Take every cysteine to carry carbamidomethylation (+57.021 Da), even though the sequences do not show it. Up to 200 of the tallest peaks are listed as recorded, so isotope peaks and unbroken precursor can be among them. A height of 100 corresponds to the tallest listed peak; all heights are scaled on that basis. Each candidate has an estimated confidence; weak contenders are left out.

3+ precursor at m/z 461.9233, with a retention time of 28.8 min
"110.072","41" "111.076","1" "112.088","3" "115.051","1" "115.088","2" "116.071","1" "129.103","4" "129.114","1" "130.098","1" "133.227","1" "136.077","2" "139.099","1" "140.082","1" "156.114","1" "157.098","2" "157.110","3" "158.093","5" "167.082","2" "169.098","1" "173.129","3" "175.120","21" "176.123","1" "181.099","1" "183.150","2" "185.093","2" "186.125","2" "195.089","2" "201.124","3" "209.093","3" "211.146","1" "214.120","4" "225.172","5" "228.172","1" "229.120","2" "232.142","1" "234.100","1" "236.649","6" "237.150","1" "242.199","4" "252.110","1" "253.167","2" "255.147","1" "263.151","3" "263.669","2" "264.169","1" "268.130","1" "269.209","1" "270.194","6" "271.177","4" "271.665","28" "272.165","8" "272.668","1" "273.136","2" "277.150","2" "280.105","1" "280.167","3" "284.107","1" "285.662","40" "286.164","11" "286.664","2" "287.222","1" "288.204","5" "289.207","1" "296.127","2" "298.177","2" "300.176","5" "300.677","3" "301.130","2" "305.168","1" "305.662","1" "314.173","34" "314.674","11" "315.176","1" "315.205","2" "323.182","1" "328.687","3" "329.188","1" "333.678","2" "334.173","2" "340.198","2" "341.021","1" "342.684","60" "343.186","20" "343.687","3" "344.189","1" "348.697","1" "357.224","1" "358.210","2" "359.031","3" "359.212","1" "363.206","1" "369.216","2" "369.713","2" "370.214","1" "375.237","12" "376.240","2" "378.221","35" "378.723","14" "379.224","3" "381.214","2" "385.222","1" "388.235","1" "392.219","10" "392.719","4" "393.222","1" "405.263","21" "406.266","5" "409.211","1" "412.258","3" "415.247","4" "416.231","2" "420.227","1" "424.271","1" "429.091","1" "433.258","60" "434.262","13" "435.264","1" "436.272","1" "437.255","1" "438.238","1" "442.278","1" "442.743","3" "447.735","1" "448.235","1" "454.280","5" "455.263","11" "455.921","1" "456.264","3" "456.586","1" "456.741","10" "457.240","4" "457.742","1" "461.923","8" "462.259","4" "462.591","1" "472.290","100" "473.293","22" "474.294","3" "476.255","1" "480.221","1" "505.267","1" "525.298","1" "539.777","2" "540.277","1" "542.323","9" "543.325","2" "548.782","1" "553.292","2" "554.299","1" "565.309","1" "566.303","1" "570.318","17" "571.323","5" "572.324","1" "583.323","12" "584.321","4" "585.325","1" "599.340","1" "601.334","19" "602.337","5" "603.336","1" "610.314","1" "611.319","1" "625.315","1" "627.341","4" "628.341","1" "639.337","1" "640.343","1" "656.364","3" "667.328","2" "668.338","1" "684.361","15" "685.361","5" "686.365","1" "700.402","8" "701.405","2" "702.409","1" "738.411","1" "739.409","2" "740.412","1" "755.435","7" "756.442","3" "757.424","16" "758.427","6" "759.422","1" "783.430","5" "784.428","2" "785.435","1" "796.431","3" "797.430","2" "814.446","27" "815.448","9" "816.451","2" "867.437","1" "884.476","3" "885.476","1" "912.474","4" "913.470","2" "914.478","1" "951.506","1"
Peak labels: 175.120 y1 +R; 288.204 y2 +L; 375.237 y3 +S; 472.290 y4 +P; 236.649 y4++; 601.334 y5 +E; 700.402 y6 +V; 757.424 y7 +G; 814.446 y8 +G; 951.506 y9 +H; 476.255 y9++; 270.194 b2 +RI; 433.258 b3 +Y; 570.318 b4 +H; 285.662 b4++; 627.341 b5 +G; 314.173 b5++; 684.361 b6 +G; 342.684 b6++; 783.430 b7 +V; 392.219 b7++; 912.474 b8 +E; 456.741 b8++; 505.267 b9++ +P; 548.782 b10++ +S; 157.110 y1-H2O; 158.093 y1-NH3; 271.177 y2-NH3; 357.224 y3-H2O; 358.210 y3-NH3; 454.280 y4-H2O; 455.263 y4-NH3; 583.323 y5-H2O; 739.409 y7-H2O; 796.431 y8-H2O; 253.167 b2-NH3; 415.247 b3-H2O; 416.231 b3-NH3; 553.292 b4-NH3; 277.150 b4-NH3++; 610.314 b5-NH3; 305.168 b5-H2O++; 305.662 b5-NH3++; 667.328 b6-NH3; 333.678 b6-H2O++; 334.173 b6-NH3++; 447.735 b8-H2O++; 539.777 b10-H2O++; 129.114 a1; 242.199 a2; 405.263 a3; 542.323 a4; 599.340 a5; 656.364 a6; 755.435 a7; 884.476 a8; 455.921 prec-H2O+++; 461.923 prec+++; 115.051 int. GG; 129.103 int. GV-CO; 157.098 int. GV; 167.082 int. PS-H2O; 173.129 int. SL-CO; 185.093 int. PS; 195.089 int. HG; 201.124 int. SL; 214.120 int. GGV; 229.120 int. VE; 252.110 int. HGG; 273.136 int. YH-CO; 280.167 int. PSL-H2O; 298.177 int. PSL; 301.130 int. YH; 110.072 H immonium; 112.088 R-NH3 immonium; 136.077 Y immonium; 111.076 H immonium isotope; 176.123 y1 isotope; 237.150 y4++ isotope; 286.164 b4++ isotope; 286.664 b4++ 2nd isotope; 289.207 y2 isotope; 314.674 b5++ isotope; 315.176 b5++ 2nd isotope; 343.186 b6++ isotope; 343.687 b6++ 2nd isotope; 344.189 b6++ 3rd isotope; 359.212 y3-NH3 isotope; 376.240 y3 isotope; 392.719 b7++ isotope; 393.222 b7++ 2nd isotope; 406.266 a3 isotope; 434.262 b3 isotope; 435.264 b3 2nd isotope; 448.235 b8-H2O++ isotope; 456.264 y4-NH3 isotope; 457.240 b8++ isotope; 457.742 b8++ 2nd isotope; 462.259 prec+++ isotope; 462.591 prec+++ 2nd isotope; 473.293 y4 isotope; 474.294 y4 2nd isotope; 540.277 b10-H2O++ isotope; 543.325 a4 isotope; 554.299 b4-NH3 isotope; 571.323 b4 isotope; 572.324 b4 2nd isotope; 584.321 y5-H2O isotope; 585.325 y5-H2O 2nd isotope; 602.337 y5 isotope; 603.336 y5 2nd isotope; 628.341 b5 isotope; 685.361 b6 isotope; 686.365 b6 2nd isotope; 701.405 y6 isotope; 702.409 y6 2nd isotope; 740.412 y7-H2O isotope; 756.442 a7 isotope; 758.427 y7 isotope; 784.428 b7 isotope; 785.435 b7 2nd isotope; 797.430 y8-H2O isotope; 815.448 y8 isotope; 816.451 y8 2nd isotope; 885.476 a8 isotope; 913.470 b8 isotope; 914.478 b8 2nd isotope
Top hit: RIYHGGVEPSLR, probability 99%
PTMs: none
Chemical formula: C61H98N20O17
Calculated monoisotopic mass: 1382.7419 Da
Mass error: +4.5 ppm
Intensity explained: 83%
Cleavages seen: 10 of 11
Source protein: TBC1 domain family member 25 (TBC1D25, Q3MII6)
Measured neutral mass: 1382.748 Da
Stretches of unproven order: R1-I2

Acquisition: Material from Homo sapiens was analysed. Fragmentation type: HCD.